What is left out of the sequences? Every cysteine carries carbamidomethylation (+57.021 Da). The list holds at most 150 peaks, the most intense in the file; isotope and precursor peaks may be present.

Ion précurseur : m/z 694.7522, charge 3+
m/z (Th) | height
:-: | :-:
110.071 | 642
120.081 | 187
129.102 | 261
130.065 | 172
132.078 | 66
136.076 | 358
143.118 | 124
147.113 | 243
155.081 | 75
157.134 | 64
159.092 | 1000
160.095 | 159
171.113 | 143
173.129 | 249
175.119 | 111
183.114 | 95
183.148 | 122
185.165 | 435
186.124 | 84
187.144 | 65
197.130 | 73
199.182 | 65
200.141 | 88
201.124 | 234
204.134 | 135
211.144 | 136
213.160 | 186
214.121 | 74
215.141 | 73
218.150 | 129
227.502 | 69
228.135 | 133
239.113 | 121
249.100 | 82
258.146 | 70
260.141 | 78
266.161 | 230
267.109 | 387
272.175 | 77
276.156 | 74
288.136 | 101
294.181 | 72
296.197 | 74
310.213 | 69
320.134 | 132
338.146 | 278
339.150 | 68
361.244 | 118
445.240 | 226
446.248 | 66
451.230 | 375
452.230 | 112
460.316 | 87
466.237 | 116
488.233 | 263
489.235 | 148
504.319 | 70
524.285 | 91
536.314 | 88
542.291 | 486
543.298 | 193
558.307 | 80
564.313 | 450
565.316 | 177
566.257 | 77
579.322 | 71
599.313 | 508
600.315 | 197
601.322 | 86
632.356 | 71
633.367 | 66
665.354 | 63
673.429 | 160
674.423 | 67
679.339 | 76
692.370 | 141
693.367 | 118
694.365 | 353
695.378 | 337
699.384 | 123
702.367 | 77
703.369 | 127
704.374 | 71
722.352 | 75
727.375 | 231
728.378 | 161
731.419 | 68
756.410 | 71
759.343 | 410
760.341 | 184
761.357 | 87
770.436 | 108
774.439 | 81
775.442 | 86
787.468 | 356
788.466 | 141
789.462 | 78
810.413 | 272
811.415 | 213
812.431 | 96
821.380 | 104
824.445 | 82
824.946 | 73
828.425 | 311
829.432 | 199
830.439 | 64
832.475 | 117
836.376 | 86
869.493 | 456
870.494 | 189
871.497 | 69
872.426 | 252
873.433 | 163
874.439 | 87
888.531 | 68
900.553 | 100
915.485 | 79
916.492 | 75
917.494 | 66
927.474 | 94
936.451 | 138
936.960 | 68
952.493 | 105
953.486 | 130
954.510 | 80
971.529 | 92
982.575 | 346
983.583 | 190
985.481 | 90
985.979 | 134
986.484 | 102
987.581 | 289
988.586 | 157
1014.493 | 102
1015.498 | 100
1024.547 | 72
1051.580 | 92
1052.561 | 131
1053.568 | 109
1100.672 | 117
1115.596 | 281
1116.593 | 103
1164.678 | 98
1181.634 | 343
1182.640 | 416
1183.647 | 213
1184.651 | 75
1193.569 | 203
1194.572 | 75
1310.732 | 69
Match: VAGMAKPTLIISLNGGVVTIK (0.99)
Modified residues: none
Elemental formula: C94H168N24O26S
Calculated mass: 2081.2282 Da
Mass error: +3.1 ppm
Share of listed intensity explained: 18%
Cleavages seen: 13 of 20
Organism: Bos taurus
Precursor neutral mass: 2081.235 Da
Ion assignments:
129.102  y1-H2O
143.118  a2
147.113  y1
171.113  b2
200.141  a3
228.135  b3
361.244  y3
460.316  y4
558.307  b6
673.429  y7
756.410  b8
770.436  y8-NH3
787.468  y8
788.466  y8 13C
789.462  y8 13C2
869.493  b9
870.494  b9 13C
871.497  b9 13C2
900.553  y9
982.575  b10
983.583  b10 13C
987.581  y10
988.586  y10 13C
1100.672  y11
1164.678  b12-H2O

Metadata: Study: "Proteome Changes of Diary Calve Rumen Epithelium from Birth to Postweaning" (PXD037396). The biological source of the sample is Bos taurus. Experimental condition: strain: Holstein; material: rumen epithelium. Enzyme used for proteolysis: trypsin. Acquisition: HCD on Q Exactive HF.